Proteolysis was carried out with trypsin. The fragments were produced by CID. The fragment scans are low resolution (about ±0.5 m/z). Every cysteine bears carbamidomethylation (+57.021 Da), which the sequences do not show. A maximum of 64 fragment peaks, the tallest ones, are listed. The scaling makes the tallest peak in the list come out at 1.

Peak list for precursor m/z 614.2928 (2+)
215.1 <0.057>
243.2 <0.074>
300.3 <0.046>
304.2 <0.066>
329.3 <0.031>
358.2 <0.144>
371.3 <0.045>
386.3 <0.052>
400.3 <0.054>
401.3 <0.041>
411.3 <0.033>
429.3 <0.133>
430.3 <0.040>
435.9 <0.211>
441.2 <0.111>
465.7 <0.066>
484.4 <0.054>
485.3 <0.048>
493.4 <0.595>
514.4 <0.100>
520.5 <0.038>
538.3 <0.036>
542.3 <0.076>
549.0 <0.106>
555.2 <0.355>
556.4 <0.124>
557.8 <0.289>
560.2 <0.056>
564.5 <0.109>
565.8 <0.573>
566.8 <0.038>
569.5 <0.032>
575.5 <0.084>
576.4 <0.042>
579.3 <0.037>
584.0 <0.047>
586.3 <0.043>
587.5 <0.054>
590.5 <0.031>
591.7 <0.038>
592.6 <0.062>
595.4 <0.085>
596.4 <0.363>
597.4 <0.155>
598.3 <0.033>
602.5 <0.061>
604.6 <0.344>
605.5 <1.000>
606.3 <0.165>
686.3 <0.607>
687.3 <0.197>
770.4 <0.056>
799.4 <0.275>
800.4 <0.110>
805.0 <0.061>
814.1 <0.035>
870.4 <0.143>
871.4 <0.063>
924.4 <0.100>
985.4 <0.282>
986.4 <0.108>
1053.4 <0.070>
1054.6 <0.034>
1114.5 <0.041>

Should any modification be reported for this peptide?
No.

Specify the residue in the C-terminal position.
Arginine, R.

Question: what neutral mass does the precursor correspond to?
Neutral mass = 2 × (m/z − 1.00728) = 1226.571 Da.

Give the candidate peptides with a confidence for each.
IEDALMNHER
Assignment confidence: 99%

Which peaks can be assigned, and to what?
{"304.2": "y2", "441.2": "y3", "555.2": "y4", "686.3": "y5", "799.4": "y6", "400.3": "y6^2+", "870.4": "y7", "435.9": "y7^2+", "985.4": "y8", "493.4": "y8^2+", "1114.5": "y9", "557.8": "y9^2+", "243.2": "b2", "358.2": "b3", "429.3": "b4", "542.3": "b5", "924.4": "b8", "1053.4": "b9", "538.3": "y4-NH3", "411.3": "b4-H2O", "770.4": "b7-NH3", "215.1": "a2", "605.5": "precursor-H2O^2+", "430.3": "b4 isotope", "556.4": "y4 isotope", "687.3": "y5 isotope", "800.4": "y6 isotope", "871.4": "y7 isotope", "986.4": "y8 isotope", "1054.6": "b9 isotope"}

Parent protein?
SH3 domain-containing protein (A0A8W8NMK0), residues 514 to 523; number of other genes with the same peptide: 2.

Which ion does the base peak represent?
It is precursor-H2O^2+ at m/z 605.5: the whole peptide after loss of water.

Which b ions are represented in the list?
b2, b3, b4, b5, b8 and b9.

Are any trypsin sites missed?
Zero missed sites.